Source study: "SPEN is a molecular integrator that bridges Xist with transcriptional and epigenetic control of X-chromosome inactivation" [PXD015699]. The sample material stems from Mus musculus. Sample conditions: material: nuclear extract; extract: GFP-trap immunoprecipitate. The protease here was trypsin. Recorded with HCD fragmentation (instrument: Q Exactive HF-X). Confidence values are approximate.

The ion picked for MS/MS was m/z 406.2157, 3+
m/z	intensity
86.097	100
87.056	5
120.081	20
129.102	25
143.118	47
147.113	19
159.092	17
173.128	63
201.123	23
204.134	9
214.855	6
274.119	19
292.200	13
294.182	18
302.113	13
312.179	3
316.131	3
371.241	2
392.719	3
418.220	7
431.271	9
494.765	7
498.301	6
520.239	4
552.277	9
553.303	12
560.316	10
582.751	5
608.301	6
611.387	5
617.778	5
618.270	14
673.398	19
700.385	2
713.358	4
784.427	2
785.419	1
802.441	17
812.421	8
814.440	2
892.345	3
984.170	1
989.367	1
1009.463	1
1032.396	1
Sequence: LDWELEQRK
Match confidence: almost certain
PTMs: none
Elemental formula: C54H85N15O17
Calculated monoisotopic mass: 1215.6248 Da
Matched intensity: 52%
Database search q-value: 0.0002
From protein: THO complex subunit 5 homolog (Thoc5, Q8BKT7)
Location: 191-199
Organism: Mus musculus
Observed mass: 1215.625 Da
Residues whose order the peaks leave open: Q7-R8
Ion assignments:
mz,ion
147.113,y1
431.271,y3
560.316,y4
673.398,y5
802.441,y6
494.765,y7^2
552.277,y8^2
129.102,y1-18
784.427,y6-18
785.419,y6-17
392.719,y6-18^2
201.123,a2
274.119,internal-DW-28
302.113,internal-DW
316.131,internal-WE
86.097,L/I immonium
159.092,W immonium